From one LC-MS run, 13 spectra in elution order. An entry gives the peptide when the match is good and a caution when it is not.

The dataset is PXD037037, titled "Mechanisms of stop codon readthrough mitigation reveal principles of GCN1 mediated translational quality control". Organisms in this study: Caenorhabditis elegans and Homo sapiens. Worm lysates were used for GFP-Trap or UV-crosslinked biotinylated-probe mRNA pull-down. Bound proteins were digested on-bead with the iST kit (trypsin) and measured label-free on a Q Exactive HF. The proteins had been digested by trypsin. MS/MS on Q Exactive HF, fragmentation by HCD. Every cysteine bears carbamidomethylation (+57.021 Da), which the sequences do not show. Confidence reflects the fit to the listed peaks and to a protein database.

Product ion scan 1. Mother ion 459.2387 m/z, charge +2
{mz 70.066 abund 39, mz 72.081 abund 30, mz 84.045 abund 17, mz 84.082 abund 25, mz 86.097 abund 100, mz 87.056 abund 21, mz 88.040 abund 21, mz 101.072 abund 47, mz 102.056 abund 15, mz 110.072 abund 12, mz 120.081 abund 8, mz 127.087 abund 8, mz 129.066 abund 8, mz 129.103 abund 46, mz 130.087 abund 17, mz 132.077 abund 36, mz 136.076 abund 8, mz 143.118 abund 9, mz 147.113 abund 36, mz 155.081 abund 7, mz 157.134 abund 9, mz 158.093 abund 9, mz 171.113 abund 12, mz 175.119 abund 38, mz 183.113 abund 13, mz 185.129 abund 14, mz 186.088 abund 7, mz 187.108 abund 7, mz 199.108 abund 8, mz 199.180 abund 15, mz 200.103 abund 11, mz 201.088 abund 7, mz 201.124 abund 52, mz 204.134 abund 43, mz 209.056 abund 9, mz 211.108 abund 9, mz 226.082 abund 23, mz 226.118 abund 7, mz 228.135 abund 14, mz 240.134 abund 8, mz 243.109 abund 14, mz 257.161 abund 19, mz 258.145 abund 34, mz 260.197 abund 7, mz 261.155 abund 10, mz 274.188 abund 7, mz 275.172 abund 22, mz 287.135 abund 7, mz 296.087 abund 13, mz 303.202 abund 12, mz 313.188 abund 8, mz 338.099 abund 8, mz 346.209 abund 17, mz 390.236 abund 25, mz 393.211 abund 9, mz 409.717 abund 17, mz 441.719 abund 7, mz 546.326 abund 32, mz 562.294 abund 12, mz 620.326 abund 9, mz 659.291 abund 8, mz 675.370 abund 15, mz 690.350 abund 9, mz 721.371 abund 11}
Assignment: NQEGVSVGK 0.95
Calculated mass: 916.4614 Da | Observed mass: 916.463 Da
Annotated peaks: 72.081 -> imm(V); 84.045 -> imm(E-18); 84.082 -> imm(K-17); 87.056 -> a_1; 101.072 -> imm(Q); 102.056 -> imm(E); 129.103 -> y_1-18; 130.087 -> y_1-17; 147.113 -> y_1; 187.108 -> y_2-17; 204.134 -> y_2; 226.082 -> b_2-17; 243.109 -> b_2; 303.202 -> y_3; 390.236 -> y_4; 393.211 -> y_8-18^2; 546.326 -> y_6; 675.370 -> y_7

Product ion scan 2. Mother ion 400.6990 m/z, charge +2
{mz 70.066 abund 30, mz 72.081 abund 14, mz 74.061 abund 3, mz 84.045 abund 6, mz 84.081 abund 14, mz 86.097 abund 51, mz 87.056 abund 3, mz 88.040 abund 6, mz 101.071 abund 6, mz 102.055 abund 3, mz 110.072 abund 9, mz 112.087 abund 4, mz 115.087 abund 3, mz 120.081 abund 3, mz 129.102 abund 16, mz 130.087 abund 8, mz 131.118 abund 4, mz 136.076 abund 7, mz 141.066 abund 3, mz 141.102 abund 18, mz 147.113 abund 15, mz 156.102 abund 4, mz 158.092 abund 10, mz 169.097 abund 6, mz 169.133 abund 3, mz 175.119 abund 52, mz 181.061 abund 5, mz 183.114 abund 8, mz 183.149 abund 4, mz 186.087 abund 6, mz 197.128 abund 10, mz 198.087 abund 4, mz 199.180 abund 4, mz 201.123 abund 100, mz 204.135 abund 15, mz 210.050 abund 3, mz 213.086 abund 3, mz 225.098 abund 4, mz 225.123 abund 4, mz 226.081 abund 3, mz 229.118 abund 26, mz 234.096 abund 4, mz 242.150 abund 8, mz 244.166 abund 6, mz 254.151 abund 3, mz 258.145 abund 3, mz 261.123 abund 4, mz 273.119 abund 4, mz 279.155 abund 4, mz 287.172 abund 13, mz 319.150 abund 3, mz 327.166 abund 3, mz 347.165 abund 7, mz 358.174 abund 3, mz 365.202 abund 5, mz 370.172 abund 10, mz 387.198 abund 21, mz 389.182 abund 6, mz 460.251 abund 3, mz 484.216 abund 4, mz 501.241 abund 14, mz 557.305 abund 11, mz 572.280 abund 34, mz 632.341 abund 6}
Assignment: DLANPDR 0.70
Observed mass: 799.383 Da
Annotated peaks: 70.066 -> imm(P); 86.097 -> imm(L/I); 87.056 -> imm(N); 88.040 -> a_1; 112.087 -> imm(R-17); 158.092 -> y_1-17; 175.119 -> y_1; 186.087 -> AN internal; 201.123 -> a_2; 213.086 -> PD internal; 229.118 -> b_2; 273.119 -> y_2-17; 370.172 -> y_3-17; 387.198 -> y_3; 484.216 -> y_4-17; 501.241 -> y_4; 572.280 -> y_5

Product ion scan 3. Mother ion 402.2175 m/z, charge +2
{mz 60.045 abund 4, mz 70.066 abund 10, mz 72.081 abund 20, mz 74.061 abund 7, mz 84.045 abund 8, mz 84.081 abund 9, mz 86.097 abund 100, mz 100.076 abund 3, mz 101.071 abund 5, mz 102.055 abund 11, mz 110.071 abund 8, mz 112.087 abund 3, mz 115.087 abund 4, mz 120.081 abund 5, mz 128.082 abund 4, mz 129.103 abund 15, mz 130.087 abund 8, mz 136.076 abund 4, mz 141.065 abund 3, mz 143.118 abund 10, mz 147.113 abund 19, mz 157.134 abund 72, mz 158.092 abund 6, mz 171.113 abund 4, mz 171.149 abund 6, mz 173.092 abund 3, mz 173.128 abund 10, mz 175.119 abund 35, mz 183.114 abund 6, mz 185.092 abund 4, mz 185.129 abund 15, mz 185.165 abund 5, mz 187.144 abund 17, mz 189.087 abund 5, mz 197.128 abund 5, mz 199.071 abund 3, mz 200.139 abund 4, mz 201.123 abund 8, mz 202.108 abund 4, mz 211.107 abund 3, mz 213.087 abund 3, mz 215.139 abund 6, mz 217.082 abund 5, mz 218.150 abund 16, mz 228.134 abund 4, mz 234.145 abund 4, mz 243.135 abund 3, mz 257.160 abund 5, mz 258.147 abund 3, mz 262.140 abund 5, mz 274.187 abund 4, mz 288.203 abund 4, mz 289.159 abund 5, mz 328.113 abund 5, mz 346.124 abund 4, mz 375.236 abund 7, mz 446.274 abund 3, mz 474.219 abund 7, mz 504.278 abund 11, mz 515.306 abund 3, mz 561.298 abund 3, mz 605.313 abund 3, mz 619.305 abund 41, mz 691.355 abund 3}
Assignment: AIDETVR 0.75
Observed mass: 802.420 Da
Annotated peaks: 72.081 -> imm(V); 74.061 -> imm(T); 84.045 -> imm(E-18); 86.097 -> imm(L/I); 102.055 -> imm(E); 112.087 -> imm(R-17); 157.134 -> a_2; 158.092 -> y_1-17; 173.128 -> TV-28 internal; 175.119 -> y_1; 183.114 -> TV-18 internal; 185.129 -> b_2; 201.123 -> TV internal; 257.160 -> y_2-17; 274.187 -> y_2; 328.113 -> DET-18 internal; 346.124 -> DET internal; 375.236 -> y_3; 504.278 -> y_4; 619.305 -> y_5

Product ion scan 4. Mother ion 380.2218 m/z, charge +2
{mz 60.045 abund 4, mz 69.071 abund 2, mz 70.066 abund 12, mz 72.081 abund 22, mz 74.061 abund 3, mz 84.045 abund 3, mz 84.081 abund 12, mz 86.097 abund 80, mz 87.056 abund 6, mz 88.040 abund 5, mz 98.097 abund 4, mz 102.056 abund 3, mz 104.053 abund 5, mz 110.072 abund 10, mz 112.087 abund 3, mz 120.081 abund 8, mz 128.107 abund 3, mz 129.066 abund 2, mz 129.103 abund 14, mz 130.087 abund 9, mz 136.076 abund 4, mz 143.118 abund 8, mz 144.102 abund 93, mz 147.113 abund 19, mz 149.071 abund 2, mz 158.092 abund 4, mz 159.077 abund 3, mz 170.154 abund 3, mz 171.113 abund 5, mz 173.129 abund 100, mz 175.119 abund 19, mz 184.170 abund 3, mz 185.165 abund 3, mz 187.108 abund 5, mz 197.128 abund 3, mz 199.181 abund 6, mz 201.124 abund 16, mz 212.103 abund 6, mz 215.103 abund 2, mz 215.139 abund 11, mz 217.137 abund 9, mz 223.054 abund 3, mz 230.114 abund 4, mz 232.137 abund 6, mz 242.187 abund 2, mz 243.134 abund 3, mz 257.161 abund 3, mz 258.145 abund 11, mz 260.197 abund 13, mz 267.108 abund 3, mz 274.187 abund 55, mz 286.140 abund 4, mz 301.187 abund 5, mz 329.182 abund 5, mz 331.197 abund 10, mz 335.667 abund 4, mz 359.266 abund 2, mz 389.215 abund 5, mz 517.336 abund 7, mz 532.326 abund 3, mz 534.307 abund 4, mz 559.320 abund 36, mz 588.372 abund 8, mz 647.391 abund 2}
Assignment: SLGIDVR 0.50 or SLGLDVR 0.25
Mass alone cannot separate the I and L versions.
Observed mass: 758.429 Da
Annotated peaks (top candidate): 60.045 -> a_1; 72.081 -> imm(V); 86.097 -> imm(L/I); 88.040 -> imm(D); 112.087 -> imm(R-17); 143.118 -> LG-28 internal; 158.092 -> y_1-17; 171.113 -> LG internal; 173.129 -> a_2; 175.119 -> y_1; 187.108 -> DV-28 internal; 201.124 -> b_2; 215.103 -> DV internal; 257.161 -> y_2-17; 258.145 -> b_3; 274.187 -> y_2; 286.140 -> GID internal; 389.215 -> y_3; 559.320 -> y_5

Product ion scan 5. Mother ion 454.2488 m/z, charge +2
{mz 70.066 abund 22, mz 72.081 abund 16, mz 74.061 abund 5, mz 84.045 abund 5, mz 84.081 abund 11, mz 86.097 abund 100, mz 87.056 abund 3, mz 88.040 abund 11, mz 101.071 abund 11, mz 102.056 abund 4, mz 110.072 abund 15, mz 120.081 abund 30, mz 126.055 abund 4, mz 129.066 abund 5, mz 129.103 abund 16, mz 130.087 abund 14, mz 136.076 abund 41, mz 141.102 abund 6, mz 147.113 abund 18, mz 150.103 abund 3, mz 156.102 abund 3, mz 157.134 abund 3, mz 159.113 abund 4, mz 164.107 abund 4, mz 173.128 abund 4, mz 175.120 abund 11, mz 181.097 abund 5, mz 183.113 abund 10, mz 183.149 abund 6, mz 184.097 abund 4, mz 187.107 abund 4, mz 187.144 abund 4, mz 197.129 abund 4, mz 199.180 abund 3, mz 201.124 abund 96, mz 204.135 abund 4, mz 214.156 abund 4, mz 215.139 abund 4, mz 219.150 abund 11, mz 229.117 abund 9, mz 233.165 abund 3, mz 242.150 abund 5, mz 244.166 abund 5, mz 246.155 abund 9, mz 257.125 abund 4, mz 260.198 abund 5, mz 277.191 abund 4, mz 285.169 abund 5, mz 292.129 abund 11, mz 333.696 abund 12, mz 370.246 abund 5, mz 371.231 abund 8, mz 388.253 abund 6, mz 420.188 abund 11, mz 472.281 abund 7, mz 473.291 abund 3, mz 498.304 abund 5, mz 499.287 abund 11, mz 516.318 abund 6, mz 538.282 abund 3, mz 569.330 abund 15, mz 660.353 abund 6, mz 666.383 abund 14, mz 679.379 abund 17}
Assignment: DLYQQLK 0.85
Calculated mass: 906.4811 Da | Observed mass: 906.483 Da
Annotated peaks: 84.045 -> imm(Q-17); 84.081 -> imm(K-17); 86.097 -> imm(L/I); 88.040 -> a_1; 101.071 -> imm(Q); 129.103 -> y_1-18; 130.087 -> y_1-17; 136.076 -> imm(Y); 147.113 -> y_1; 201.124 -> a_2; 214.156 -> QL-28 internal; 229.117 -> b_2; 242.150 -> QL internal; 257.125 -> QQ internal; 260.198 -> y_2; 292.129 -> YQ internal; 370.246 -> y_3-18; 371.231 -> y_3-17; 388.253 -> y_3; 420.188 -> YQQ internal; 498.304 -> y_4-18; 499.287 -> y_4-17; 516.318 -> y_4; 679.379 -> y_5

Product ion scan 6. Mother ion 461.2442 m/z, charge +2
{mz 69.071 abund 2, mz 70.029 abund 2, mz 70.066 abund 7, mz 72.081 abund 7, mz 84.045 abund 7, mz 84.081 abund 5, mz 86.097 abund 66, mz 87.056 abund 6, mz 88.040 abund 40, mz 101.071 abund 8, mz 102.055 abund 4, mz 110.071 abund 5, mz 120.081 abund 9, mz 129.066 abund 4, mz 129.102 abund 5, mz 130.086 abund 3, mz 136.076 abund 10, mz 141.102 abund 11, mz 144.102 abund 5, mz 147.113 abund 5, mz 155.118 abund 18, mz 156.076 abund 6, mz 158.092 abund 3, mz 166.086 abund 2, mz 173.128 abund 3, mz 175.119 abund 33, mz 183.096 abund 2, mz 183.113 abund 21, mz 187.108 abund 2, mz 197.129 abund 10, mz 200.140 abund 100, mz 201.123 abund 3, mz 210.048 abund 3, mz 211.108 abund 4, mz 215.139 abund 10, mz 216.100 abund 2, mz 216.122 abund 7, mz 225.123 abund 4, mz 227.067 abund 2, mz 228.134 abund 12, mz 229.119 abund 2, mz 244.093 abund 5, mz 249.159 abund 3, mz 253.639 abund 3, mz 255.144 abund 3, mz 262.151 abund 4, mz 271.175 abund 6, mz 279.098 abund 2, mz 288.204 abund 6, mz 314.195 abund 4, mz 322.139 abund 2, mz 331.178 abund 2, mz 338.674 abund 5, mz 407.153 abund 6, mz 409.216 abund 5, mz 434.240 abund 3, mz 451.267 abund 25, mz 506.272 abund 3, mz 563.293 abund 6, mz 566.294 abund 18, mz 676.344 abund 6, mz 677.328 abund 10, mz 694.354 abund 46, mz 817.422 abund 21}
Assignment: INQDYIR 0.85
Calculated mass: 920.4716 Da | Observed mass: 920.474 Da
Annotated peaks: 84.045 -> imm(Q-17); 86.097 -> imm(L/I); 87.056 -> imm(N); 88.040 -> imm(D); 101.071 -> imm(Q); 136.076 -> imm(Y); 158.092 -> y_1-17; 175.119 -> y_1; 200.140 -> a_2; 211.108 -> b_2-17; 216.100 -> QD-28 internal; 228.134 -> b_2; 244.093 -> QD internal; 271.175 -> y_2-17; 279.098 -> DY internal; 288.204 -> y_2; 338.674 -> y_5-18^2; 434.240 -> y_3-17; 451.267 -> y_3; 566.294 -> y_4; 676.344 -> y_5-18; 677.328 -> y_5-17; 694.354 -> y_5

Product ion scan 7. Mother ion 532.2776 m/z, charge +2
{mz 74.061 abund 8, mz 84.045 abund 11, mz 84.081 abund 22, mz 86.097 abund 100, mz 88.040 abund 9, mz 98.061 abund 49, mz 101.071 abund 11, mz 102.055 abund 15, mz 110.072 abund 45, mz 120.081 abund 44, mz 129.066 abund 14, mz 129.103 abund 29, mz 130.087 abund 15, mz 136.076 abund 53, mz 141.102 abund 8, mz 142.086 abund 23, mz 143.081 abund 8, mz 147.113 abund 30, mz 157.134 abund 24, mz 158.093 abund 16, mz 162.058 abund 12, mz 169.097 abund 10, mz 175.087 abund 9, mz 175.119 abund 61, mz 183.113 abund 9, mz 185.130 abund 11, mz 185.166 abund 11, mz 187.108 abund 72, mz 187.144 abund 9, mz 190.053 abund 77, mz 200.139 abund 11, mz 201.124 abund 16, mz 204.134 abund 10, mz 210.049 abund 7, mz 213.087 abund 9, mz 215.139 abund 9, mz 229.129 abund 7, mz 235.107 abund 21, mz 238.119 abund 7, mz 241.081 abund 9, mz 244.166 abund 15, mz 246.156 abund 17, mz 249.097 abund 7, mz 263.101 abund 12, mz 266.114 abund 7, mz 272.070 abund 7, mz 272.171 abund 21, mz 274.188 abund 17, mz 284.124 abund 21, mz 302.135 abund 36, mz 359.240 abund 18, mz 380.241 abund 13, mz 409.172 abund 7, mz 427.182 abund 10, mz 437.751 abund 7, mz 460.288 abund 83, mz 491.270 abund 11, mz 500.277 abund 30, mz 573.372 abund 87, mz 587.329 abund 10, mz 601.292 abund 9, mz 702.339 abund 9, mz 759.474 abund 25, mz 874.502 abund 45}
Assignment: unknown
Observed mass: 1062.541 Da

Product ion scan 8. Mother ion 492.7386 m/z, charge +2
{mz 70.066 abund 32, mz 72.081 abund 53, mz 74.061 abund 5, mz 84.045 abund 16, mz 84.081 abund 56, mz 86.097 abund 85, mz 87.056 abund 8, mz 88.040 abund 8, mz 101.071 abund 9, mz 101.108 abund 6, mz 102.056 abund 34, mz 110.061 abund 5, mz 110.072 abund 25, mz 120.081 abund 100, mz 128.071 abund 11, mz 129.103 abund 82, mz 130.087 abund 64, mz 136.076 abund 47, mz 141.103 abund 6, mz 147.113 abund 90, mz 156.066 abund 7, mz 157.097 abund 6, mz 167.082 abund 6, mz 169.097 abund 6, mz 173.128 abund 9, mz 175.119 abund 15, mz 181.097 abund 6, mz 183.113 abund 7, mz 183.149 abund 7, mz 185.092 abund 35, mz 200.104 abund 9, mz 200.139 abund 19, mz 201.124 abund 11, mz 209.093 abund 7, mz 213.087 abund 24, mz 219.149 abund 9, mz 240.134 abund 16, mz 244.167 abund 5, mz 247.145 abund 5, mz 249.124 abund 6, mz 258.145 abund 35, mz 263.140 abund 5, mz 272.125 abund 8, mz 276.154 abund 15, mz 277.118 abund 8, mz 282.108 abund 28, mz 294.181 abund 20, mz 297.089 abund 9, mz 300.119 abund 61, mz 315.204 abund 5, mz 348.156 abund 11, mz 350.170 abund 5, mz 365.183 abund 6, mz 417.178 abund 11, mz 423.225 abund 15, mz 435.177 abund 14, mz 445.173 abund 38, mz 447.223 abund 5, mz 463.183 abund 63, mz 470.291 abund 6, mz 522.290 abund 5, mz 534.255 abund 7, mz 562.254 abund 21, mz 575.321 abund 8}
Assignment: no reliable match
Observed mass: 983.463 Da

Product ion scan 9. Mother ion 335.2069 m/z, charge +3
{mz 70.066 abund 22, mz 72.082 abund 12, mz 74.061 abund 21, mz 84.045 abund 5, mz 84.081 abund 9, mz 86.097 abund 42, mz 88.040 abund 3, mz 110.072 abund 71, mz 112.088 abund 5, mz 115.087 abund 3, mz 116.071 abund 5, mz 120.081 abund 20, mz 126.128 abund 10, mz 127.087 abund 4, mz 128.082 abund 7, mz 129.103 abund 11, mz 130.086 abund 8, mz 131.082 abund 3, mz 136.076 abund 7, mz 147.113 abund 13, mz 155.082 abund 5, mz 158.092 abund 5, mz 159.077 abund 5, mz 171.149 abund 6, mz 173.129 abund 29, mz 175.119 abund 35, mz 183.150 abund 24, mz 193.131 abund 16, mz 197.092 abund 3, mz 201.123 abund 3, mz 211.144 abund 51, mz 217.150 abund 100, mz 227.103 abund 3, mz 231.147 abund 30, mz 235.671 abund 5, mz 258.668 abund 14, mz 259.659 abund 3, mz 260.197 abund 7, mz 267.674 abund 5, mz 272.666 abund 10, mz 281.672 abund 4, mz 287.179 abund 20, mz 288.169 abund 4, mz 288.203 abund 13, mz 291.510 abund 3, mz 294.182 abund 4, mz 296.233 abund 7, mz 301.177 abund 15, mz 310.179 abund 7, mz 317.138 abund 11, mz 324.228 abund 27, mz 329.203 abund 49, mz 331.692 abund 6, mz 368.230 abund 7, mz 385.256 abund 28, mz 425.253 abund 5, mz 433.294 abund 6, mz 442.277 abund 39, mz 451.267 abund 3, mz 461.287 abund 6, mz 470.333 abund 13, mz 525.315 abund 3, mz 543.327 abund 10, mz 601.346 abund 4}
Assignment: none found
Observed mass: 1002.599 Da

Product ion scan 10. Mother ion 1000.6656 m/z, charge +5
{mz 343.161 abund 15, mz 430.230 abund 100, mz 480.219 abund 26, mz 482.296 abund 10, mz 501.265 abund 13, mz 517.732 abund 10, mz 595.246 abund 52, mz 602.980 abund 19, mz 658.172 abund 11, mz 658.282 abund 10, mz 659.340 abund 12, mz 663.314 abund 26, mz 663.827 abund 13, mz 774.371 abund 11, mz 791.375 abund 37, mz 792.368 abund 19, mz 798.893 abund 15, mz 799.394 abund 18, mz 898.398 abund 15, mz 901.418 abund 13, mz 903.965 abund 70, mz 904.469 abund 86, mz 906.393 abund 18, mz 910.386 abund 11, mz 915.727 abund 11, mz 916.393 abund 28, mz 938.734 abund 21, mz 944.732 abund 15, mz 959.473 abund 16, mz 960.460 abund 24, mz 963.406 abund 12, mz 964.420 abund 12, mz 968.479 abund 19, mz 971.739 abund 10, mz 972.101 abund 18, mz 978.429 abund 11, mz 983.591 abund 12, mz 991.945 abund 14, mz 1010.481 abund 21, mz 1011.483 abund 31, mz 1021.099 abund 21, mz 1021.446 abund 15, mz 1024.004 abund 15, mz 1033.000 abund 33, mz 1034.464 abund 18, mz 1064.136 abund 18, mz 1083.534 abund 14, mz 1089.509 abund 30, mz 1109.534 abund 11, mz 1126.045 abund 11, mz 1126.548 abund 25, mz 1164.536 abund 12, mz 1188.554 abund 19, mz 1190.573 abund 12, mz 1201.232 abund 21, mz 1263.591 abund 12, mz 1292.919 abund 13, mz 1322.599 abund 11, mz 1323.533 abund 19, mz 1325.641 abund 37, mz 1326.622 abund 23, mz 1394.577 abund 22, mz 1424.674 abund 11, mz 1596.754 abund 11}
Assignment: not identified
Observed mass: 4998.292 Da

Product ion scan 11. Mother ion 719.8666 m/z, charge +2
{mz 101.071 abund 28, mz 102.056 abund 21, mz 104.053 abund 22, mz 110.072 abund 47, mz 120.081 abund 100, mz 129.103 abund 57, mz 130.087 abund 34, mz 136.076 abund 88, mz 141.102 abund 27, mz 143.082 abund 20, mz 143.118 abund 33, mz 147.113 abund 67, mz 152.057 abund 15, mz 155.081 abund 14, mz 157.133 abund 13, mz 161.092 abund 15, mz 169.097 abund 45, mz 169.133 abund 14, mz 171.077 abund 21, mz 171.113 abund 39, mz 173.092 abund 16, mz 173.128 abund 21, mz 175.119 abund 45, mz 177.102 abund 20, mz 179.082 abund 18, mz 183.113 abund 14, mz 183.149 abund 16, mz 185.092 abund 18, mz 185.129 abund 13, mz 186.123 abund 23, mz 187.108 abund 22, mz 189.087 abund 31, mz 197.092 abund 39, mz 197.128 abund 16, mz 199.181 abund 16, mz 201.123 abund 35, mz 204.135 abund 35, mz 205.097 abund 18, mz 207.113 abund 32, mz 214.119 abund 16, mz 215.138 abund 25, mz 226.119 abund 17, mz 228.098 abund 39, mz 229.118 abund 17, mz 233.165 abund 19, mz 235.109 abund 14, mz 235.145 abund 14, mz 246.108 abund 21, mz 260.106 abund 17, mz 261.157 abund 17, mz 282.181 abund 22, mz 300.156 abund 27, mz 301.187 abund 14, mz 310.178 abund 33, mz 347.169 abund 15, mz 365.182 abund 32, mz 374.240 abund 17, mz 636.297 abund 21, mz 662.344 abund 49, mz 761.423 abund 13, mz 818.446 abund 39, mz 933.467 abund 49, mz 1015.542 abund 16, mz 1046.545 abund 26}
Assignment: unidentified
Observed mass: 1437.719 Da

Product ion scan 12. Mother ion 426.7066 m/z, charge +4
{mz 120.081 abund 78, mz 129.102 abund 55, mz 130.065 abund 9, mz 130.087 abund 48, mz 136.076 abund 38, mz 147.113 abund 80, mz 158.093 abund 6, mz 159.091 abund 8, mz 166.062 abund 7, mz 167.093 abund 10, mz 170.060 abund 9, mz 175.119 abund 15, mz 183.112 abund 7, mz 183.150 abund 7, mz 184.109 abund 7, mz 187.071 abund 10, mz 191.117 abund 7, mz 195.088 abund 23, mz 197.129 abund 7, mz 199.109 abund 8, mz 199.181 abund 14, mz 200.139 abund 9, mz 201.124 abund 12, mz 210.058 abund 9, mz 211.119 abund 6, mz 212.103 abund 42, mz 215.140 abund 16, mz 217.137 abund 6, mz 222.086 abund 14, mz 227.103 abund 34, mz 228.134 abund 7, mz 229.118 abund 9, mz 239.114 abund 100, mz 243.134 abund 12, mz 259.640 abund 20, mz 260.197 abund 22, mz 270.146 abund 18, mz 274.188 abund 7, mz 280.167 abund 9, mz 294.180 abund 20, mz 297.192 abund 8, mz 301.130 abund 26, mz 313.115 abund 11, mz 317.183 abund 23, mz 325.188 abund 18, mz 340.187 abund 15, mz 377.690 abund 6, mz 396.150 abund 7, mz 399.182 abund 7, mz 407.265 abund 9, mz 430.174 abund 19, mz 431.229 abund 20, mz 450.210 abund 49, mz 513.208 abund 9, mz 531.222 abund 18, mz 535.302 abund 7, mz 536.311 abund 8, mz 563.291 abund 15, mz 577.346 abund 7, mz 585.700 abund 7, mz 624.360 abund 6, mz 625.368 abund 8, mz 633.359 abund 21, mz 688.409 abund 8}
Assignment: no reliable match
Observed mass: 1702.797 Da

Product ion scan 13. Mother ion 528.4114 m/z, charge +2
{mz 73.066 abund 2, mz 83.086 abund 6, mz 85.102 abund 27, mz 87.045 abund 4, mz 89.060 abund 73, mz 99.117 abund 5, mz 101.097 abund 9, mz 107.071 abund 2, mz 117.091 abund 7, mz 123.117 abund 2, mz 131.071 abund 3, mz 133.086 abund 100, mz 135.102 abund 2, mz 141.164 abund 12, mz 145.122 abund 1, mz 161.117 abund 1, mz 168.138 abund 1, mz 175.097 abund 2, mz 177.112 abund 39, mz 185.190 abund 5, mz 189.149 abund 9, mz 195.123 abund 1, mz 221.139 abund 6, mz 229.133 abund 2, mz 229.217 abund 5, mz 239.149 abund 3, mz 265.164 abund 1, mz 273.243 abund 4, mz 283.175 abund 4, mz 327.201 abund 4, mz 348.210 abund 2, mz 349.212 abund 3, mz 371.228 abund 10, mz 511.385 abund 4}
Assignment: unidentified
Observed mass: 1054.808 Da